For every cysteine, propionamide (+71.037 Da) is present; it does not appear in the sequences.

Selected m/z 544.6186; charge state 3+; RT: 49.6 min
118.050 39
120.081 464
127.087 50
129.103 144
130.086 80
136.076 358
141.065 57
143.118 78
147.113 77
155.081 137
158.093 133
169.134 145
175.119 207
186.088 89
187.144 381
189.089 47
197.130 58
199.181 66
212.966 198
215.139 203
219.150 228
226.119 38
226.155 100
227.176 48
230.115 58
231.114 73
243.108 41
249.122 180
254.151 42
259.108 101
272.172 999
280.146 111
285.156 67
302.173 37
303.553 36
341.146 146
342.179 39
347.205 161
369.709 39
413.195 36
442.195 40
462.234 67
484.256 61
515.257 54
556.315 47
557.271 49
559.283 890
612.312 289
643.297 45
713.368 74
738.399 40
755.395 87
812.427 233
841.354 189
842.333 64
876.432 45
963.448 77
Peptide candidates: {"TIVNQLSYTPQDPR": "99%"}
Formula: C71H114N20O24; Monoisotopic mass: 1630.8315 Da; Intensity explained: 39%; Protein: Glutamine-dependent NAD(+) synthetase (NADSYN1, Q3ZBF0); Position in protein: 393-406; Residues whose order the peaks leave open: T1-I2, V3-Q5, Y8-T9, Q11-D12
Peak labels: imm. Y 136.08, y1-NH3 158.09, y1 175.12, a2 187.14, b2-H2O 197.13, b2 215.14, y2 272.17, internal PQD 341.15, internal VNQ 342.18, internal TPQD 442.20, y4 515.26, b5 556.32, y5 612.31, y7 876.43, y8 963.45

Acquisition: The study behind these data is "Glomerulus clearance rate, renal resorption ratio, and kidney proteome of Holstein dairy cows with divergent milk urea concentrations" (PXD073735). The sample was prepared from Bos taurus. Experimental condition: strain: German Holstein; material: kidney cortex and medulla; medium: total mixed ration, 15% crude protein. Enzyme used for proteolysis: trypsin. What were the spectra measured on? Q Exactive HF.